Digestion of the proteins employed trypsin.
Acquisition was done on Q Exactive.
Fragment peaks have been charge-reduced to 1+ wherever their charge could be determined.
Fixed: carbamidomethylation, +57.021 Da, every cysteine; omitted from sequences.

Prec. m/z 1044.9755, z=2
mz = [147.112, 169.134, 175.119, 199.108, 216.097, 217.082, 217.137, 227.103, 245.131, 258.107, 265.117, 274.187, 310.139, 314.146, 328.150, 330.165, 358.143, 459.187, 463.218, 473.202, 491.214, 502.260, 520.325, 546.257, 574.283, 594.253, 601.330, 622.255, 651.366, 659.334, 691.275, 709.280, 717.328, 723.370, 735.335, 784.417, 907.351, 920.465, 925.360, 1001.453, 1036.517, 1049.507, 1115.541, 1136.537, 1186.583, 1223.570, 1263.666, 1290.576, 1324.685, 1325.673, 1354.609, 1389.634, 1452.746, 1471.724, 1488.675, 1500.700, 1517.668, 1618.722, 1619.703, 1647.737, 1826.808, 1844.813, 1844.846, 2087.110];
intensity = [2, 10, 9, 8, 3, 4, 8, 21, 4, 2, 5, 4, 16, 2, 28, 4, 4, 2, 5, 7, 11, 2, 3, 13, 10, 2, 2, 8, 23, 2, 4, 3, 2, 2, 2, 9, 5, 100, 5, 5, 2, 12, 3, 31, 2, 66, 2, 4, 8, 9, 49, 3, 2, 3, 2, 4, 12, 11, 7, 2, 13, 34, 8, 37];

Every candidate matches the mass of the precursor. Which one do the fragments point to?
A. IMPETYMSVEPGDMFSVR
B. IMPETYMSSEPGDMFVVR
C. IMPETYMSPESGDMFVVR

Answer: B
b and y ions matched: 10 for A, 14 for B and 12 for C.

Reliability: 99%
Peaks accounted for: 175.119 = y(1), 199.108 = PE-CO internal, 217.082 = SE internal, 217.137 = a(2), 227.103 = PE internal, 245.131 = b(2), 265.117 = TY internal, 274.187 = y(2), 310.139 = PET-H2O internal, 328.150 = PET internal, 358.143 = MPE internal, 459.187 = MPET internal, 491.214 = PETY internal, 520.325 = y(4), 622.255 = PETYM internal, 651.366 = y(5), 709.280 = PETYMS internal, 717.328 = b(6)-H2O, 735.335 = b(6), 920.465 = y(8), 1049.507 = y(9), 1136.537 = y(10), 1223.570 = y(11), 1354.609 = y(12), 1517.668 = y(13), 1618.722 = y(14), 1826.808 = y(16)-H2O, 1844.813 = y(16)